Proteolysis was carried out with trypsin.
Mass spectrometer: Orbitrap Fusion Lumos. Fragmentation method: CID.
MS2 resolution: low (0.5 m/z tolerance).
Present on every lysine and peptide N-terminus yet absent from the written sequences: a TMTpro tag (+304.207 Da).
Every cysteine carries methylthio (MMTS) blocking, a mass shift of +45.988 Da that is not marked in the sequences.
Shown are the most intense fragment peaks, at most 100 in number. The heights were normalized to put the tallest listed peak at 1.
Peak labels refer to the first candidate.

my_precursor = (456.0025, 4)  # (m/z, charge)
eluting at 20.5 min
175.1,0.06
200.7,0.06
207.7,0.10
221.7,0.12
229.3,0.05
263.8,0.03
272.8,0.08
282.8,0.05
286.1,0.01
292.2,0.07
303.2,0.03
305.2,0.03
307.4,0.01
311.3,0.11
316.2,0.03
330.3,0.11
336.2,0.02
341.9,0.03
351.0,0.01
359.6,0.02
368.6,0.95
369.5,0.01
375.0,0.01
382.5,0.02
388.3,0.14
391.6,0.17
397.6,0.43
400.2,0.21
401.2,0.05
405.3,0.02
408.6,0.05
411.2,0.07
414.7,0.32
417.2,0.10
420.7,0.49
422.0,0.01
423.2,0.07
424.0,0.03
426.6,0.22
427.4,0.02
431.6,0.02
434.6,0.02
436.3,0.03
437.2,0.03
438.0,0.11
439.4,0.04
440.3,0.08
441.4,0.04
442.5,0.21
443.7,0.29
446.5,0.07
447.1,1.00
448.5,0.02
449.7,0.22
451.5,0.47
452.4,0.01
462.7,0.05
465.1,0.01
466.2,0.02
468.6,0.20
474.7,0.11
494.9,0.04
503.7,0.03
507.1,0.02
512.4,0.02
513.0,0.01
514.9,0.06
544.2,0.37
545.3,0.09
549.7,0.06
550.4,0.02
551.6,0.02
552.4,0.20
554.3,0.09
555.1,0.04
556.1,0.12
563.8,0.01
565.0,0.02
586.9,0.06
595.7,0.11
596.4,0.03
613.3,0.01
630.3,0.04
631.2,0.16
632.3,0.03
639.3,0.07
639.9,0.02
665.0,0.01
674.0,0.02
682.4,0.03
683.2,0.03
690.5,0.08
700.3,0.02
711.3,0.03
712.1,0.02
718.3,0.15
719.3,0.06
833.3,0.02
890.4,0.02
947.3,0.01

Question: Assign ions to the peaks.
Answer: 175.1 y1 | 303.2 y2 | 400.2 y3 | 544.2 y5 | 631.2 y6 | 316.2 y6^2 | 718.3 y7 | 833.3 y8 | 417.2 y8^2 | 890.4 y9 | 690.5 y11^2 | 221.7 b1^2 | 438.0 b2^2 | 552.4 b5^2 | 595.7 b6^2 | 397.6 b6^3 | 639.3 b7^2 | 426.6 b7^3 | 440.3 y4-NH3 | 474.7 y10^2 or b9^3 | 451.5 precursor-H2O^4 | 401.2 y3+i | 545.3 y5+i | 632.3 y6+i | 719.3 y7+i

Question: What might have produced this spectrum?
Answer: {"HKGGDSSSGPQR": "very strong, 99%"}

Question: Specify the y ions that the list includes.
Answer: y1, y2, y3, y5, y6, y7, y8, y9 and y11.

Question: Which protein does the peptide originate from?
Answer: Vacuolar ATPase assembly protein VMA12 (VMA12, Q8N511), residues 42 to 53.

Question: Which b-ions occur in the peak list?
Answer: b1, b2, b5, b6 and b7.

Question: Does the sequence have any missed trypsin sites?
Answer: Yes: after K2 (1 in all).